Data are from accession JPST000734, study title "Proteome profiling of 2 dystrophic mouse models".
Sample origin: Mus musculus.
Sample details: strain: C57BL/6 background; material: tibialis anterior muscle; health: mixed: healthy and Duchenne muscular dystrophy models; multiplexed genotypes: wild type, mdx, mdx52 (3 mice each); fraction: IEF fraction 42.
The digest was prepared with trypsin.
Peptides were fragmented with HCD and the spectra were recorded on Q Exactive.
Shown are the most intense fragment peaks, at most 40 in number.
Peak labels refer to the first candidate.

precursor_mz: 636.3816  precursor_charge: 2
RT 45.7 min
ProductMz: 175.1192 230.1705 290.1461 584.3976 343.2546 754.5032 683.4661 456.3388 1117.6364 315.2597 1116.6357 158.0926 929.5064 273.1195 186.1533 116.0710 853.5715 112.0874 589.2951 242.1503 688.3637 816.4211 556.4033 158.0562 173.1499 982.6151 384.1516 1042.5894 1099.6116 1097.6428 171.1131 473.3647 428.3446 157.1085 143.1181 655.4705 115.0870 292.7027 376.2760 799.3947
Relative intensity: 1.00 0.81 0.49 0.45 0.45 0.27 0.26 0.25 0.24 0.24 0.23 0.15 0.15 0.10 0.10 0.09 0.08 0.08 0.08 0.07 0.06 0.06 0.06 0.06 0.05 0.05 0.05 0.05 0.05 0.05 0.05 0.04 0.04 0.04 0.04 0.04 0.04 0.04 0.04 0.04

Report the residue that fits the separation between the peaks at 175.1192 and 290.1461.
Difference 115.0269, in line with aspartate (D) (residue mass 115.0269).

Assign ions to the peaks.
  175.1192 y1
  290.1461 y2
  589.2951 y5
  688.3637 y6
  816.4211 y7
  929.5064 y8
  343.2546 b1
  456.3388 b2
  584.3976 b3
  683.4661 b4
  754.5032 b5
  853.5715 b6
  982.6151 b7
  1097.6428 b8
  157.1085 y1-H2O
  158.0926 y1-NH3
  273.1195 y2-NH3
  799.3947 y7-NH3
  315.2597 a1
  428.3446 a2
  556.4033 a3
  655.4705 a4
  143.1181 internal VA-CO
  171.1131 internal VA
  242.1503 internal LQ
  112.0874 imm R-NH3
  230.1705 intact tag

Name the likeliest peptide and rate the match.
#1 [TMT6plex]-LLQVAVEDR | 99%

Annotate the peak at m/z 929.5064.
The peak at m/z 929.5064 comes from y8, that is, the last 8 residues (LQVAVEDR), charge 1+.

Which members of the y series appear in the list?
y1, y2, y5, y6, y7 and y8.

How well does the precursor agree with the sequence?
The calculated m/z comes out at 636.3797, for an error of +3.0 ppm.

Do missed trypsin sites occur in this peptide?
Count: 0.